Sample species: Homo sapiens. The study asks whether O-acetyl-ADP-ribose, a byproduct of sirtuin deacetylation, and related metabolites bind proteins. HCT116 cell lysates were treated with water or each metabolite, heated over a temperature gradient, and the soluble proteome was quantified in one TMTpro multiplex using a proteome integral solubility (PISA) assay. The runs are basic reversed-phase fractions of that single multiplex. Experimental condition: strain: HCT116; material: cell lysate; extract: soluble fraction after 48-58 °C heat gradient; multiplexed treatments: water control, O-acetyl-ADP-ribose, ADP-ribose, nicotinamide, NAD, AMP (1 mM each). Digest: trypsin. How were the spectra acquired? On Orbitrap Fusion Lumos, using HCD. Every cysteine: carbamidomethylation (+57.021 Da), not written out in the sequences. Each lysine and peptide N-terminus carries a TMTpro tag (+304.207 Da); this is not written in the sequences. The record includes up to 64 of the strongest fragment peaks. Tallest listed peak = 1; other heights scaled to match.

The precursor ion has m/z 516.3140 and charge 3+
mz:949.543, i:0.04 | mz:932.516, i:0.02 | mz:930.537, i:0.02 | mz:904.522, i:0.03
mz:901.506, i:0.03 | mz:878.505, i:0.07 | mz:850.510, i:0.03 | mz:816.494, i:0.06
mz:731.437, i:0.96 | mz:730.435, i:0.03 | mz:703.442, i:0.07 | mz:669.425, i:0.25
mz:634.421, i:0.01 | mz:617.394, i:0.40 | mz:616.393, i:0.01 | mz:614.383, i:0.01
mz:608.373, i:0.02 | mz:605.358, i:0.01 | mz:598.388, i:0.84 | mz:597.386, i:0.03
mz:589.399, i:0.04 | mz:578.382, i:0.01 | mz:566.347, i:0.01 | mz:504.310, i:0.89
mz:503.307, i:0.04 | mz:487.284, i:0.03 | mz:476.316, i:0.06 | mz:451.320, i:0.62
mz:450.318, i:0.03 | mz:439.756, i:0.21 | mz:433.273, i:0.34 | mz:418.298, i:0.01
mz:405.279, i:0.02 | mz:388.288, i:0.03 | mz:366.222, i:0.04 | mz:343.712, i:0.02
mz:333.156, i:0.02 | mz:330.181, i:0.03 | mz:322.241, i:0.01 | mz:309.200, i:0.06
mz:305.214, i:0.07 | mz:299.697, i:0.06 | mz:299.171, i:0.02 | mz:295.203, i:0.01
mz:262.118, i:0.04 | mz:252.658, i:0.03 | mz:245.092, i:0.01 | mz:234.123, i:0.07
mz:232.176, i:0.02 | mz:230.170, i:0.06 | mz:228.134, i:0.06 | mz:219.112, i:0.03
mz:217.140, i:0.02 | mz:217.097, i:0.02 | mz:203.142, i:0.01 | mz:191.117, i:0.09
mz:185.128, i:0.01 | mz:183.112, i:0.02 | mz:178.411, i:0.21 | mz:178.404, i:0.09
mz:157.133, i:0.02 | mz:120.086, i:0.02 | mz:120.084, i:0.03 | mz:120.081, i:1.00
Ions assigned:
| m/z | ion |
|---|---|
| 451.320 | y1 |
| 598.388 | y2 |
| 299.697 | y2++ |
| 669.425 | y3 |
| 816.494 | y4 |
| 930.537 | y5 |
| 433.273 | b1 |
| 504.310 | b2 |
| 617.394 | b3 |
| 731.437 | b4 |
| 878.505 | b5 |
| 949.543 | b6 |
| 487.284 | b2-NH3 |
| 932.516 | b6-NH3 |
| 405.279 | a1 |
| 476.316 | a2 |
| 589.399 | a3 |
| 703.442 | a4 |
| 850.510 | a5 |
| 157.133 | AL-CO internal |
| 185.128 | AL internal |
| 191.117 | FA-CO internal |
| 219.112 | FA internal |
| 228.134 | LN internal |
| 234.123 | NF-CO internal |
| 262.118 | NF internal |
| 299.171 | ALN internal |
| 333.156 | NFA internal |
| 120.081 | imm. F |
| 305.214 | tag ion |
Peptide matches:
1. QALNFAFK - firm, 99%
Modified residues: only the fixed ones | Calculated monoisotopic mass: 1545.9164 Da | Precursor error: +2.4 ppm | Intensity explained: 83% | Bond coverage: 7 of 7 | Observed mass: 1545.920 Da | Peptide ends: one end was not made by the enzyme | Order taken from the database: none